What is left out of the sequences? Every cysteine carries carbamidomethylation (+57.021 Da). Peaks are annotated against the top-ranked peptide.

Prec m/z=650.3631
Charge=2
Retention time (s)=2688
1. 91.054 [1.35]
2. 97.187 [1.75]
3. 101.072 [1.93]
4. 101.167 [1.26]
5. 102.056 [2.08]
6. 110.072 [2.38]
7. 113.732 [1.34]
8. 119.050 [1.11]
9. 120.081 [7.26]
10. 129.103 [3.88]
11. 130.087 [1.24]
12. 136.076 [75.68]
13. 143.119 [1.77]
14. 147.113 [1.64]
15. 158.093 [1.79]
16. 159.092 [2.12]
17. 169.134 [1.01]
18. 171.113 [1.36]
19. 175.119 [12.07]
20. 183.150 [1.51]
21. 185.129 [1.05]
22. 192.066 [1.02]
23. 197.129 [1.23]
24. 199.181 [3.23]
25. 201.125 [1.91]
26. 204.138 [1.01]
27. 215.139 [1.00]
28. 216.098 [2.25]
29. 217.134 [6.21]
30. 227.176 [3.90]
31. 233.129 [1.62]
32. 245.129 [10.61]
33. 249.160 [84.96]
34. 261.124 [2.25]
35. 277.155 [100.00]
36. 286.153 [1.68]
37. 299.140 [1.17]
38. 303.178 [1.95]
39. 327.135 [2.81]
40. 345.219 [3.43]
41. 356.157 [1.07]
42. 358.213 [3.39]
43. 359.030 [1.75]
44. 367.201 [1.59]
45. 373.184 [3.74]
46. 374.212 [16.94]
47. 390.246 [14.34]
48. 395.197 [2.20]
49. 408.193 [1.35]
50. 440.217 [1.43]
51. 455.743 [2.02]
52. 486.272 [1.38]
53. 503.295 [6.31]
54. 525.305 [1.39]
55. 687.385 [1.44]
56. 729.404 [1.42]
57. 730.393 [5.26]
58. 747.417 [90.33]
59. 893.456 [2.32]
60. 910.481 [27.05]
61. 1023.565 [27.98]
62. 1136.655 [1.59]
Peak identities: 101.07 is imm. Q, 120.08 is imm. F, 136.08 is imm. Y, 158.09 is y1-NH3+, 175.12 is y1+, 199.18 is int. LL-CO, 201.13 is int. IS, 216.10 is int. SQ, 217.13 is int. PF-CO, 227.18 is int. LL, 233.13 is int. YP-CO, 245.13 is int. PF, 249.16 is a2+, 261.12 is int. YP, 277.16 is b2+, 286.15 is y2-NH3+, 303.18 is y2+, 358.21 is int. PFI, 373.18 is y3-NH3+, 374.21 is y6++, 408.19 is int. YPF, 455.74 is y7++, 486.27 is y4-NH3+, 503.30 is y4+, 729.40 is y6-H2O+, 730.39 is y6-NH3+, 747.42 is y6+, 893.46 is y7-NH3+, 910.48 is y7+, 1023.57 is y8+, 1136.66 is y9+
Candidates:
1. YLLYPFISQR | confident
PTMs: none
Elemental formula: C64H94N14O15
Theoretical neutral mass: 1298.7023 Da
Precursor mass error: +7.2 ppm
Intensity explained: 89%
Bond coverage: 7 of 9
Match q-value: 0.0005
Protein: Vitellogenin A (VgA, A0A1L5LBJ0)
Position in protein: 918-927

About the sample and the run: Six edible insect species were profiled by nanoflow LC-MS/MS to build homology-based protein databases and detect allergens. The design compares species rather than treatments. Sample conditions: material: dried whole insect powder. enzyme=trypsin. MS used: Q Exactive HF.